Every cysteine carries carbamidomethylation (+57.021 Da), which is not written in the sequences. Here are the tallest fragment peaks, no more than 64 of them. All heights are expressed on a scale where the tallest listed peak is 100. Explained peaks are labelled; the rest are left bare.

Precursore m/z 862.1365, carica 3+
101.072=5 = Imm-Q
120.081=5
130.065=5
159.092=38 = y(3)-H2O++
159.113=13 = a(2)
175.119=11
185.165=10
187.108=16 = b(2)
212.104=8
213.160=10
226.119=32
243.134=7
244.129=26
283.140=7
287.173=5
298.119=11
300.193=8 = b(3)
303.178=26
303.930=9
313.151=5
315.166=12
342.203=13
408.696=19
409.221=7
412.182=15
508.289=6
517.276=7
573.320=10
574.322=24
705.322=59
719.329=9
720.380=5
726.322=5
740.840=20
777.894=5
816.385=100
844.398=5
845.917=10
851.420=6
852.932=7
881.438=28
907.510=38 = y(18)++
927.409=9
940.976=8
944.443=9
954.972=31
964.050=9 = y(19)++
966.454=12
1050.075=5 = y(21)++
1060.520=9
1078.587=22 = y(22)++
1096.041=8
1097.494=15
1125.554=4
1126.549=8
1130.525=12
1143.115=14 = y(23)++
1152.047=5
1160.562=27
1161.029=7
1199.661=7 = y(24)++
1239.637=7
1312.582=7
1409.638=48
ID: SVLEGGDIPLQGLSGLKRPSSSASTK
Posterior probability: 0.60
Precursor neutral mass: 2583.388 Da
Likely also present: GSVAPSQMDEVDVFSR, charge 2, m/z 862.40; its peaks: 175.119: y(1), 244.129: b(3), 315.166: b(4), 409.221: y(3), 508.289: y(4), 851.420: y(7), 966.454: y(8), 1097.494: y(9), 1312.582: y(11), 1409.638: y(12)

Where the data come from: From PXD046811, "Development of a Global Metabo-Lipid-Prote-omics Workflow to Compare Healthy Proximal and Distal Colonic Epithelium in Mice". The sample derives from Mus musculus. The protease here was trypsin. Precursors were fragmented using HCD; instrument: Q Exactive HF-X.